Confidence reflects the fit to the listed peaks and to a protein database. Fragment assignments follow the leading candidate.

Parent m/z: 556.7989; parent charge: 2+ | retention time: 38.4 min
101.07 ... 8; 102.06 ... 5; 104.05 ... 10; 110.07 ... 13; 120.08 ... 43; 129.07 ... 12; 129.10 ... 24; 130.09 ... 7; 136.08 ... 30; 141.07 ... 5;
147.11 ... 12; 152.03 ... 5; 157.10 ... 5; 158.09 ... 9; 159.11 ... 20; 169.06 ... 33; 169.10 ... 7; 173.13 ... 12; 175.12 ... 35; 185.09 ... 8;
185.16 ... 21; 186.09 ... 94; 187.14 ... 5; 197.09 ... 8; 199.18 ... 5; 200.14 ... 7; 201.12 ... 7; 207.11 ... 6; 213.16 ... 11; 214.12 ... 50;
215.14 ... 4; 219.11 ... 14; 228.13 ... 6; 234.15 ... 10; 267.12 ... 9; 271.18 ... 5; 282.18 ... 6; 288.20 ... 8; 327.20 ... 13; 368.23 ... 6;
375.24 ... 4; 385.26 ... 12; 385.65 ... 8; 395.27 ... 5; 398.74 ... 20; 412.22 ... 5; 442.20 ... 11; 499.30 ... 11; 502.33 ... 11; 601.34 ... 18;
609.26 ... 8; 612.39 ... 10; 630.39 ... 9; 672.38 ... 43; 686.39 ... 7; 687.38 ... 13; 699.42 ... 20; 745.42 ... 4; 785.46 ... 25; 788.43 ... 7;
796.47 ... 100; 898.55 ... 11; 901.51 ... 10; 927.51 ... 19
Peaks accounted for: {"y1 +R": 175.12, "y2 +I": 288.20, "y3 +P": 385.26, "y4 +N": 499.30, "y5 +I": 612.39, "y6 +S": 699.42, "y7 +P": 796.47, "y7^2": 398.74, "y8 +M": 927.51, "b2 +GQ": 186.09, "y2-NH3": 271.18, "y3-NH3": 368.23, "b2-NH3": 169.06, "a2": 158.09, "internal-PSIN": 412.22, "imm Q": 101.07, "imm M": 104.05}
Proposed sequence: GQMPSINPIR - near certain, 99%
Modifications: none | Formula: C47H81N15O14S | Intensity explained: 41% | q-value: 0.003 | Peptide ends: one end was not made by the enzyme

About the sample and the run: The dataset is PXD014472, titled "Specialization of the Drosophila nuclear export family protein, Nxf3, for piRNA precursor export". Sample organism: Drosophila melanogaster. Sample details: strain: w1118; material: ovary; genotype: wild type (control); time: 3-5 days old; treatment: Nxf3 immunoprecipitation; extract: anti-Nxf3 immunoprecipitate, on-bead trypsin digest. Digestion: trypsin. Instrument: Q Exactive HF; fragmentation: HCD.